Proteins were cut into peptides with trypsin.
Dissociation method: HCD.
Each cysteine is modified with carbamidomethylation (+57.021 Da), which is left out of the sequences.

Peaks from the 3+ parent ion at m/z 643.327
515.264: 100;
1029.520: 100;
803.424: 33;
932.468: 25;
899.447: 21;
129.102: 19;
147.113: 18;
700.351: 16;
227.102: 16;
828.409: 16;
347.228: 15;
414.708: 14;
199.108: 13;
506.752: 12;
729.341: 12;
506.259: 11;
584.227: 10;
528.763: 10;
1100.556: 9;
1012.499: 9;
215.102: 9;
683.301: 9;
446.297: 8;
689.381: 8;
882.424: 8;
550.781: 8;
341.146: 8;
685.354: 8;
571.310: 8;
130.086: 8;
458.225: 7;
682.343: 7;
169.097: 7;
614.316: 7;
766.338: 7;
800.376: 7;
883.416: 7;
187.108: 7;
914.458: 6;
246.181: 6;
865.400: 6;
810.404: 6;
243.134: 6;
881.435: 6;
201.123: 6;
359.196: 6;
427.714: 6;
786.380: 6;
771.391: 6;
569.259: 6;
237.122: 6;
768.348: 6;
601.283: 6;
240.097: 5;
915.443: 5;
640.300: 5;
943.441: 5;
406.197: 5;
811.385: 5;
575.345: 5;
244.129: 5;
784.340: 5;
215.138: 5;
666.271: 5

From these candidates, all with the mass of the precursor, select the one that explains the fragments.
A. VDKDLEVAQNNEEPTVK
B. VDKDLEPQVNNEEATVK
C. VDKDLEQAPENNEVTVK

Answer: C (VDKDLEQAPENNEVTVK). Matched b and y ions stand at 7 for A, 7 for B and 19 for C.

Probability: 0.99
Fragment ions:
129.10	y1-H2O
130.09	y1-NH3
147.11	y1
169.10	int(AP)
187.11	a2
199.11	int(PE-CO)
201.12	int(VT)
215.10	b2
215.14	y4-NH3^2+
227.10	int(PE)
243.13	int(LE)
244.13	int(DK)
246.18	y2
341.15	int(PEN)
347.23	y3
406.20	b7-NH3^2+
414.71	b7^2+
446.30	y4
458.23	b4
506.26	y9-H2O^2+
506.75	y9-NH3^2+
515.26	y9^2+
550.78	y10^2+
571.31	b5
575.35	y5
584.23	int(PENNE)
682.34	b6-H2O
683.30	int(PENNEV)
689.38	y6
700.35	b6
803.42	y7
810.40	b7-H2O
811.39	b7-NH3
828.41	b7
881.44	b8-H2O
882.42	b8-NH3
899.45	b8
914.46	y8-H2O
915.44	y8-NH3
932.47	y8
1012.50	y9-NH3
1029.52	y9
1100.56	y10